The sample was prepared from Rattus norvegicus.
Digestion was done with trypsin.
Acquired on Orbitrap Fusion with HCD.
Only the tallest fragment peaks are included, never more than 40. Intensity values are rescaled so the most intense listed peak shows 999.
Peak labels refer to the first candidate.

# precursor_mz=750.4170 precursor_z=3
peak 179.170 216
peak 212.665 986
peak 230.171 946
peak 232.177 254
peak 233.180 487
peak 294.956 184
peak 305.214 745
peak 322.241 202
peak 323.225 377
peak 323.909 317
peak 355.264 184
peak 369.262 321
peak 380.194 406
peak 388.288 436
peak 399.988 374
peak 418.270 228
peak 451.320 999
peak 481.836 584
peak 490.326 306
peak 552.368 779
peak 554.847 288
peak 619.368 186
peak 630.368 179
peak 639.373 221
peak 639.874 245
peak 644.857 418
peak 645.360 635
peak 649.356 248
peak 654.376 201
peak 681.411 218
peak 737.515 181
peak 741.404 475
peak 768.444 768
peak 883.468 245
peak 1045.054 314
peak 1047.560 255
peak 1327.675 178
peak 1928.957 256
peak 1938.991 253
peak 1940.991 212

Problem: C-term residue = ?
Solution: K, lysine.

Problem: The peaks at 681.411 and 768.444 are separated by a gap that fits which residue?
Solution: Here the gap is 87.033, a match for serine (S) with its residue mass of 87.032.

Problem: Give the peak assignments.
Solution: 305.214 intact tag, 369.262 b1++, 451.320 y1, 490.326 b3++, 552.368 y2, 554.847 b4++, 619.368 b5++, 681.411 y3, 737.515 b1, 741.404 b7++, 768.444 y4, 883.468 y5

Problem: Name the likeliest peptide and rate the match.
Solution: [+304.2071]-K[+304.2071]LEEEEDSETK[+304.2071] - firm, 99%

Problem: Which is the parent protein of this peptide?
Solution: Vacuolar protein sorting-associated protein 33B (Vps33b, Q63616), residues 209 to 219.